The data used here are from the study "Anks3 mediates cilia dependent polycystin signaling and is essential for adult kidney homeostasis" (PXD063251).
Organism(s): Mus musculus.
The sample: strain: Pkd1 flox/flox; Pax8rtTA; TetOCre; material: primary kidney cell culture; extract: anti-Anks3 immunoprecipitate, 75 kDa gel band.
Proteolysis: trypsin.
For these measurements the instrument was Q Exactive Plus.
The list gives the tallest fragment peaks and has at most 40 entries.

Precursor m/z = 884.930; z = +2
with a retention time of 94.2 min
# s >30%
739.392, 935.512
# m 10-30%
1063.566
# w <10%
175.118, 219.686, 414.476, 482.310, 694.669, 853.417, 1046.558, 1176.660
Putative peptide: IGM[Oxidation]DC[Carbamidomethyl]LQPVPC[Carbamidomethyl]PPLR
Reliability: 0.90
Alternatives: none
PTMs: oxidation on M3, carbamidomethylation on C5 and carbamidomethylation on C11 | Chemical formula: C75H125N21O22S3 | Theoretical neutral mass: 1767.8470 Da | Share of listed intensity explained: 92% | Bonds covered: 6 of 14 | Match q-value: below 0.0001 | Observed mass: 1767.845 Da | Residues whose order the peaks leave open: I1-C5, P8-V9, P10-C11, P12-L14
Ion assignments: 175.118 y_1, 482.310 y_4, 739.392 y_6, 935.512 y_8, 1046.558 y_9-NH3, 1063.566 y_9, 1176.660 y_10